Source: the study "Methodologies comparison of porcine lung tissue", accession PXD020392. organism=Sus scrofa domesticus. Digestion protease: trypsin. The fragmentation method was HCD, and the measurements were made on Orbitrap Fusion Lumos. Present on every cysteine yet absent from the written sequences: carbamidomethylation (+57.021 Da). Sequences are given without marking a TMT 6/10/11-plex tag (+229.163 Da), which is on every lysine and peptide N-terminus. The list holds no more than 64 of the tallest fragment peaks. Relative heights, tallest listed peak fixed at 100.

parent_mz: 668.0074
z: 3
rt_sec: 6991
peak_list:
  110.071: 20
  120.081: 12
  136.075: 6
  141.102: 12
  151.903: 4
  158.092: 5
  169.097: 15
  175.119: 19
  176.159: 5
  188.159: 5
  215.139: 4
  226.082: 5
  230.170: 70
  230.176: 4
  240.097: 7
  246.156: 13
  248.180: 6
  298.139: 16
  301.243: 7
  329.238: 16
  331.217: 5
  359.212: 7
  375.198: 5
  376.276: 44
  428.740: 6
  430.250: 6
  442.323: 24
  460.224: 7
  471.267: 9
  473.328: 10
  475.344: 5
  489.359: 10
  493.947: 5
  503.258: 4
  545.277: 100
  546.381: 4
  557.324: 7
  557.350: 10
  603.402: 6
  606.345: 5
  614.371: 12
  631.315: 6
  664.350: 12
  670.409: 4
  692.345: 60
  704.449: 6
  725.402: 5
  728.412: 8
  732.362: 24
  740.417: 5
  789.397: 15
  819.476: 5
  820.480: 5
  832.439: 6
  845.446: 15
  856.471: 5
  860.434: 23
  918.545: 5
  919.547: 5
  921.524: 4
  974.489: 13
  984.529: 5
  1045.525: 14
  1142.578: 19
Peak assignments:
- y1+, 175.119
- y2+, 246.156
- y3+, 375.198
- y4+, 503.258
- y5+, 631.315
- y6+, 732.362
- y7+, 845.446
- y8+, 974.489
- y9+, 1045.525
- y10+, 1142.578
- b1+, 359.212
- b2+, 430.250
- b3+, 545.277
- b4+, 692.345
- b5+, 789.397
- b6+, 860.434
- y1-NH3+, 158.092
- a1+, 331.217
- a4+, 664.350
- a6+, 832.439
- internal PA-CO, 141.102
- internal PA, 169.097
- internal LT, 215.139
- internal PAE, 298.139
- imm(F), 120.081
- whole tag, 230.170
Putative peptide: EADFPAPAELTQQEAR, high
Mods: only the fixed ones; Elemental formula: C84[13C]4H137N22[15N]O30; Precursor mass error: -0.1 ppm; Share of listed intensity explained: 62%; Bonds covered: 15 of 15; Precursor neutral mass: 2001.000 Da; Residues the ladder does not order: none